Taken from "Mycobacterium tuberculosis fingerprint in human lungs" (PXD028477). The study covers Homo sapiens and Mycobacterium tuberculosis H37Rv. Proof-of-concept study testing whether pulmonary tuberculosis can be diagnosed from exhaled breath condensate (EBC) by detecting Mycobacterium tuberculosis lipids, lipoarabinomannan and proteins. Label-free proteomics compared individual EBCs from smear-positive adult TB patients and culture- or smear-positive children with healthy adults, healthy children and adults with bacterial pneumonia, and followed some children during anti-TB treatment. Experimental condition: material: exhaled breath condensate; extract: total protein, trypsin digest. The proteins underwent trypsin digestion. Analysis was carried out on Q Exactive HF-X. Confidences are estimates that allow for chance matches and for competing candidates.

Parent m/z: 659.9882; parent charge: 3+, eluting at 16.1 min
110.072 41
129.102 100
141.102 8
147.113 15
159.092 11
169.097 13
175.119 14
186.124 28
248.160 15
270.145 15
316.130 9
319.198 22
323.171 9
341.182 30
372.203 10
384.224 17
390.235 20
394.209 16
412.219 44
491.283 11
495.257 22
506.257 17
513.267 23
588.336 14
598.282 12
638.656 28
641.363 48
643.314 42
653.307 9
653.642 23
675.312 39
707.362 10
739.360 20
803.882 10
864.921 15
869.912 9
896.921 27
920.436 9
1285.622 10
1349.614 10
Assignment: GKWEKPFEM[Oxidation]K[Carboxymethyl]HTTER (prob. 65%) / something else (prob. 35%)
Observed mass: 1976.943 Da
Interpreted peaks:
  110.072 imm. H
  159.092 imm. W
  169.097 b2-NH3
  175.119 y1
  186.124 b2
  372.203 b3
  506.257 y4
  598.282 y13+++
  638.656 parent-CH4SO+++
  643.314 y5
  675.312 y10++
  707.362 y11-CH4SO++
  739.360 y11++
  803.882 y12++
  864.921 y13-CH4SO++
  896.921 y13++
  1285.622 y10-CH4SO
  1349.614 y10